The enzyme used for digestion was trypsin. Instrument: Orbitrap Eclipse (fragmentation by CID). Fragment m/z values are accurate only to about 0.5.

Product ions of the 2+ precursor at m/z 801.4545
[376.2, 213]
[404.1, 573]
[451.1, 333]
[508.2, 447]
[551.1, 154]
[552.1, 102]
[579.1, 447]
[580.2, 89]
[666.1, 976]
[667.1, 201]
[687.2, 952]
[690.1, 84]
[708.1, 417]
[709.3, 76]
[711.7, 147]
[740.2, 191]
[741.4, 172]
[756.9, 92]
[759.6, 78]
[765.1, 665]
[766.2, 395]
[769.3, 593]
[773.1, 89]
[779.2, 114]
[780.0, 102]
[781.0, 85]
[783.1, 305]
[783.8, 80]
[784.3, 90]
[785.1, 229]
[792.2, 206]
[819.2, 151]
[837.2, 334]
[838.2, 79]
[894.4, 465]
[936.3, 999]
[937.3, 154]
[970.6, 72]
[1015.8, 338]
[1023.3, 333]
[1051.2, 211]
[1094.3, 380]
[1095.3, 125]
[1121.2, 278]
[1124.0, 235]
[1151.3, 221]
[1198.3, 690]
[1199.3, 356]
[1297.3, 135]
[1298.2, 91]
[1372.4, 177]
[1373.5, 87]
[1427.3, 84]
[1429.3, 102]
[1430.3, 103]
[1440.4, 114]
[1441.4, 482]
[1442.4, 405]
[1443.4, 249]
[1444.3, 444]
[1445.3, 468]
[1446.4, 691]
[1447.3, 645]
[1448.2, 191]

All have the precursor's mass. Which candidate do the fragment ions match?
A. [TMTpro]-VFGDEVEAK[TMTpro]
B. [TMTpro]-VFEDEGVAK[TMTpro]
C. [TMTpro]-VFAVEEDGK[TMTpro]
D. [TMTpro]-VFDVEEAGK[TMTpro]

Option D.

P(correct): 99%
Peak labels: {"404.1": "b1", "451.1": "y1", "508.2": "y2", "551.1": "b2", "579.1": "y3", "580.2": "y3 iso1", "666.1": "b3", "667.1": "b3 iso1", "690.1": "y4-H2O", "708.1": "y4", "709.3": "y4 iso1", "765.1": "b4", "766.2": "b4 iso1", "792.2": "precursor-H2O²⁺", "819.2": "y5-H2O", "837.2": "y5", "838.2": "y5 iso1", "894.4": "b5", "936.3": "y6", "937.3": "y6 iso1", "1023.3": "b6", "1051.2": "y7", "1094.3": "b7", "1095.3": "b7 iso1", "1151.3": "b8", "1198.3": "y8", "1199.3": "y8 iso1"}